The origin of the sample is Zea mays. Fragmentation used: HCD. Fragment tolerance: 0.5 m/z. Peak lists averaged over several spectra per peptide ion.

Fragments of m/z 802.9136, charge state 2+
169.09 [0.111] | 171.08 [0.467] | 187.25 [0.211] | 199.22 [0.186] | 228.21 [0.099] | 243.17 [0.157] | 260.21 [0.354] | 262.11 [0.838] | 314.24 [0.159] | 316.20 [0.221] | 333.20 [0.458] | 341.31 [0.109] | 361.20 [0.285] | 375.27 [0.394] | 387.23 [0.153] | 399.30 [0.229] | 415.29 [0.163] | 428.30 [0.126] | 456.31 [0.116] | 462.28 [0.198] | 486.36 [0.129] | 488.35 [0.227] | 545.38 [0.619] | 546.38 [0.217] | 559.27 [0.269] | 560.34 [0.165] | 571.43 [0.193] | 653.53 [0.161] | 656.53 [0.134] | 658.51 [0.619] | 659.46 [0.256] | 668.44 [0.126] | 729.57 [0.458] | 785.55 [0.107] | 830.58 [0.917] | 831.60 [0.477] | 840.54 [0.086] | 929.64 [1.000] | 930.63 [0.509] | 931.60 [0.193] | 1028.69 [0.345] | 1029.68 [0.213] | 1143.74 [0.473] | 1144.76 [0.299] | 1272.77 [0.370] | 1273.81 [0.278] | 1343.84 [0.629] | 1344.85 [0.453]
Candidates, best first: {"TC[Carbamidomethyl]AEDVVTALGLDLK": "99%"}
PTMs: carbamidomethylation on C2
Monoisotopic mass: 1603.8127 Da
Share of listed intensity explained: 76%
Order not fixed by the main ion series: T1-C2, L14-K15
Peak identities:
ion	m/z
y2	260.21
y3	375.27
y4	488.35
y5	545.38
y6	658.51
y7	729.57
y8	830.58
y9	929.64
y10	1028.69
y11	1143.74
y12	1272.77
y13	1343.84
b2	262.11
b3	333.20
b4	462.28
y2-NH3	243.17
y9-H2O^2	456.31
b3-NH3	316.20
b5-H2O	559.27
y5 13C	546.38
y6 13C	659.46
y8 13C	831.60
y9 13C	930.63
y10 13C	1029.68
y11 13C	1144.76
y12 13C	1273.81
y13 13C	1344.85